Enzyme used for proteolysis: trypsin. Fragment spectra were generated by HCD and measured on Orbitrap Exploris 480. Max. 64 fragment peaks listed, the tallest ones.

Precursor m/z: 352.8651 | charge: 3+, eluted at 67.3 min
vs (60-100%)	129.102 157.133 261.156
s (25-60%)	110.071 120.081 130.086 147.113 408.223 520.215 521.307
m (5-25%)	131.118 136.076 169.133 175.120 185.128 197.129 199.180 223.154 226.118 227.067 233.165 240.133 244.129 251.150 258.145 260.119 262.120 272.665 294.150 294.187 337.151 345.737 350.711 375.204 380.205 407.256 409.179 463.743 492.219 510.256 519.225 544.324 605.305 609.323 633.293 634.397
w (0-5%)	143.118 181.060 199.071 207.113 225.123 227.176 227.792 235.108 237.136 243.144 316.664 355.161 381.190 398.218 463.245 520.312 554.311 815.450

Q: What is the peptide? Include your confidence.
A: LQDGVHIFK [0.99]

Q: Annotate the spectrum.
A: 110.071 [immonium H], 120.081 [immonium F], 129.102 [y1-H2O], 130.086 [y1-NH3], 147.113 [y1], 225.123 [b2-NH3], 272.665 [y4²⁺], 316.664 [b6-H2O²⁺], 350.711 [y6²⁺], 398.218 [HIF internal], 408.223 [y7²⁺], 409.179 [DGVH internal], 463.245 [y8-H2O²⁺], 463.743 [y8-NH3²⁺], 544.324 [y4], 633.293 [b6-NH3], 815.450 [y7]

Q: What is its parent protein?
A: Probable U3 small nucleolar RNA-associated protein 11 (Utp11, Q9CZJ1), residues 75 to 83.

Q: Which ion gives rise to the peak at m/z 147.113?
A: m/z 147.113 is y1: the last residue (K), charge 1+.